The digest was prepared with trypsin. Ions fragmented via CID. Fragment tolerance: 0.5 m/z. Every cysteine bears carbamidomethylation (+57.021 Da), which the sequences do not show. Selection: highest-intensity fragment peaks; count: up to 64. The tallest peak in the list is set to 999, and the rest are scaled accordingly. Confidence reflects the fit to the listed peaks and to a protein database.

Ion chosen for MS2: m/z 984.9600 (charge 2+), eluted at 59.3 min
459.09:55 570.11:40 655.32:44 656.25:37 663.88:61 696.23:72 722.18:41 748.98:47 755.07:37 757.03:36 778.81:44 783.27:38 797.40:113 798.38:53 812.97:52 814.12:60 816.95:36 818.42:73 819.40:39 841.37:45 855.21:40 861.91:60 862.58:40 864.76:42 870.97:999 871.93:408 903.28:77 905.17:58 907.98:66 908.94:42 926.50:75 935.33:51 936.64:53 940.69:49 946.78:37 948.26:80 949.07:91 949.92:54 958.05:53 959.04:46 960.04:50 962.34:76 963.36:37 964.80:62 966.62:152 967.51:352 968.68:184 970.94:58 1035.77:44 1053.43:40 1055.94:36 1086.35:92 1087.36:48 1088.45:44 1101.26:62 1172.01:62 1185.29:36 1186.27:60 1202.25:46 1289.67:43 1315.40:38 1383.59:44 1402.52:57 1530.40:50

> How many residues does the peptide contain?
17 residues long.

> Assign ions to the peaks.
{"696.23": "y6", "797.40": "y7 +T", "926.50": "y8 +E", "1086.35": "y9 +C", "870.97": "y15^2+", "655.32": "b6", "798.38": "y7 iso1", "1087.36": "y9 iso1"}

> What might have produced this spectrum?
1) EVPISEEVCETSFDISK, confident, 99%